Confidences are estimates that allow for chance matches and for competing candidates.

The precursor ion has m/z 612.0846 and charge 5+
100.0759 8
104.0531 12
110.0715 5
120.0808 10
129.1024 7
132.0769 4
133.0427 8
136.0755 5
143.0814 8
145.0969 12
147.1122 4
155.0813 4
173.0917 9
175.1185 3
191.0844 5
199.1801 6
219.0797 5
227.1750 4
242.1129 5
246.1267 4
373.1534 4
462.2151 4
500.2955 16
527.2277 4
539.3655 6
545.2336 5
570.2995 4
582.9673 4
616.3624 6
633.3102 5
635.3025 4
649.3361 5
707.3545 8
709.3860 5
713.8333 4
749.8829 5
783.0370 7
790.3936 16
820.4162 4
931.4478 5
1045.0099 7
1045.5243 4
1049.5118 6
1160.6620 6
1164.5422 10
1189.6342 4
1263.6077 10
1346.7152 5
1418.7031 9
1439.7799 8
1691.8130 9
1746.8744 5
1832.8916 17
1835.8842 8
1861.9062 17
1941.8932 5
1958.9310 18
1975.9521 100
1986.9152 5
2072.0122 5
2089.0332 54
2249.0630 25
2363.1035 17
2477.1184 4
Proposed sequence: ATSMATMNC(cam)LNDC(cam)FHILQLQHASHQK (0.90)
Error: -0.6 ppm
Source protein: Oxysterol-binding protein-related protein 11 (OSBPL11, Q9BXB4)
Peak labels:
- y_1, 147.11
- y_5, 570.30
- y_6, 707.35
- y_10, 1189.63
- y_12, 1439.78
- y_14, 1746.87
- y_14 3+, 582.97
- y_15, 1861.91
- y_15 2+, 931.45
- y_16, 1975.95
- y_17, 2089.03
- y_17 2+, 1045.01
- y_18, 2249.06
- y_19, 2363.10
- b_2, 173.09
- y_1-H2O, 129.10
- y_16-NH3, 1958.93
- y_17-NH3, 2072.01
- y_20-NH3, 2477.12
- b_2-H2O, 155.08
- b_3-H2O, 242.11
- b_4-H2O, 373.15
- b_6-H2O, 545.23
- a_2, 145.10
- internal SM-CO, 191.08
- internal IL-CO, 199.18
- internal SM, 219.08
- internal IL, 227.18
- immonium M, 104.05
- immonium H, 110.07
- immonium F, 120.08
- immonium C(cam), 133.04

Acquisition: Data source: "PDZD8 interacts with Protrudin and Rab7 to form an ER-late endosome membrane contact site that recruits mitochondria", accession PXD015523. The sample was taken from Homo sapiens. Conditions of this sample: strain: HCT116; material: cells; treatment: DSP crosslinking; extract: immunoprecipitation, on-bead tryptic digest. Proteins were proteolysed with trypsin. The experiment used Q Exactive Plus as its mass spectrometer. Note that fragments of known charge are reported as if singly charged.